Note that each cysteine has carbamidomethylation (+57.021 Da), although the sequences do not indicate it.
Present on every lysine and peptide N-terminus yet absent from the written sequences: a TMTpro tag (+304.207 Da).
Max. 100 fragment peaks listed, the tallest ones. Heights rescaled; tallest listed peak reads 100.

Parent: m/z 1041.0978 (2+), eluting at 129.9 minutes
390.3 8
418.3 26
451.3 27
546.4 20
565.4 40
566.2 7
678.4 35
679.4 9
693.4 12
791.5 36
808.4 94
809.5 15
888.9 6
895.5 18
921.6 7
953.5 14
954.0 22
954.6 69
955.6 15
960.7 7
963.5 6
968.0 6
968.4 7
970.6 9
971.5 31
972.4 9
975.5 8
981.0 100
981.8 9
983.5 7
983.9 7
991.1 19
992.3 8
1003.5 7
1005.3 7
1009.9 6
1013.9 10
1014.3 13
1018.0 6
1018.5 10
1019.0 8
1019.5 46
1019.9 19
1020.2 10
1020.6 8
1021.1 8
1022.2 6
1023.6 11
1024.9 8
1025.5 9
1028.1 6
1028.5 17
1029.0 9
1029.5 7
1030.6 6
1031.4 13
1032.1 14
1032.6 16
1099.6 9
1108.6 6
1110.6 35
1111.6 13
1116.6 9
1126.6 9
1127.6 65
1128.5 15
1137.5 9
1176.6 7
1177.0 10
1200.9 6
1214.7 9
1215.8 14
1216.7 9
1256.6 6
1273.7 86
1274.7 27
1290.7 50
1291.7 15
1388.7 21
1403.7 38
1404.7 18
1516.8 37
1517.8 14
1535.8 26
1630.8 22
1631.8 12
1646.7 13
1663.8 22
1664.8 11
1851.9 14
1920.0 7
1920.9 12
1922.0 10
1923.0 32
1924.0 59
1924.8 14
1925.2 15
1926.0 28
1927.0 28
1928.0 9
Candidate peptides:
  LQFDYGVYLLNK 0.99
Monoisotopic mass: 2080.1854 Da
Precursor mass error: -2.1 ppm
Bonds covered: 11 of 11
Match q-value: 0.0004
Protein: UV radiation resistance-associated gene protein (UVRAG, Q9P2Y5)
Protein positions: 420-431
Peak annotations: 808.4: b4, 1273.7: y8, 954.6: y5, 1127.6: b7, 1290.7: b8, 565.4: y2, 1403.7: b9, 1516.8: b10, 791.5: y4, 678.4: y3, 1110.6: y7, 971.5: b5, 451.3: y1, 1274.7: y8 iso1, 1535.8: y10, 418.3: b1, 1663.8: y11, 1630.8: b11, 1388.7: y9, 546.4: b2, 1404.7: b9 iso1, 1028.5: b6, 1291.7: b8 iso1, 809.5: b4 iso1, 955.6: y5 iso1, 1128.5: b7 iso1, 1032.1: parent-H2O²⁺, 953.5: b5-H2O, 1517.8: b10 iso1, 1111.6: y7 iso1, 1631.8: b11 iso1, 693.4: b3, 1664.8: y11 iso1, 972.4: b5 iso1, 679.4: y3 iso1, 390.3: a1, 566.2: y2 iso1, 1256.6: y8-NH3

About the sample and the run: Species of origin: Homo sapiens. The sample: strain: Ramos; material: cells; extract: streptavidin enrichment of probe-labelled proteins (protein-directed ABPP); method: TMT multiplex, MS3, Orbitrap; multiplexed conditions: DMSO or competitors FWG-1A, FWG-1B, FWG-2A, FWG-2B (50 µM, 3 h) followed by alkyne probes FWG-3A, FWG-3B, FWG-4A, FWG-4B (10 µM, 1 h); fraction: 10. The digest was prepared with trypsin. Which fragmentation method? CID. MS2 resolution: low (0.5 m/z tolerance).